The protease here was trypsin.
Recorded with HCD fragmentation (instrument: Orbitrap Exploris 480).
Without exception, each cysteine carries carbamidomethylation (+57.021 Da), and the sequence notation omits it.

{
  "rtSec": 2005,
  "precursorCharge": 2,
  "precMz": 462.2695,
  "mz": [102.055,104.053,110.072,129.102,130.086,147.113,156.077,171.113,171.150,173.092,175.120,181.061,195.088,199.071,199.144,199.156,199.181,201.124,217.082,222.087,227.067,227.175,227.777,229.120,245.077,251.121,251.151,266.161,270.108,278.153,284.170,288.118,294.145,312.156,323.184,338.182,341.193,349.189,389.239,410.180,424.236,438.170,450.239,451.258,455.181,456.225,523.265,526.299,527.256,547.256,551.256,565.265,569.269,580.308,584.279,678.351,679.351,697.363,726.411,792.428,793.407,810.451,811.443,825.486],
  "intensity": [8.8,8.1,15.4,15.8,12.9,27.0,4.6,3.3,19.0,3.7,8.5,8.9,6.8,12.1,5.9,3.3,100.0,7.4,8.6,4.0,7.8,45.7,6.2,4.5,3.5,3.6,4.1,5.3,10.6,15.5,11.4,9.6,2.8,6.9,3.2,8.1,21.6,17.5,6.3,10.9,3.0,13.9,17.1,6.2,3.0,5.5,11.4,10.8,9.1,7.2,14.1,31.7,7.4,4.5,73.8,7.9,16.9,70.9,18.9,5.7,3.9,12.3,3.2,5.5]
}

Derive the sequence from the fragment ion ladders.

The precursor at m/z 462.2695, charge 2+, has a neutral mass of 922.524 Da.

Start at 19.018 (water plus a proton) and follow the y series from the C-terminus:
y1 147.113: +128.095 = K
y2 284.170: +137.057 = H
y3 341.193: +57.023 = G
y4 456.225: +115.032 = D
y5 527.256: +71.031 = A
y6 584.279: +57.023 = G
y7 697.363: +113.084 = L/I
y8 810.451: +113.088 = L/I
How far from the last y ion to MH+? 113.08 = L/I

The peptide assignment is LLIGADGHK, for which the calculated mass is 922.524 Da. These steps cannot tell L from I.

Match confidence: 0.99
Ion assignments:
- 199.18: a2
- 584.28: y6
- 697.36: y7
- 227.18: b2
- 147.11: y1
- 341.19: y3
- 349.19: y7^2+
- 679.35: y7-H2O
- 129.10: y1-H2O
- 110.07: imm H
- 130.09: y1-NH3
- 810.45: y8
- 284.17: y2
- 527.26: y5
- 195.09: int GH
- 792.43: y8-H2O
- 456.23: y4
- 266.16: y2-H2O
- 171.11: int IG
- 323.18: y3-H2O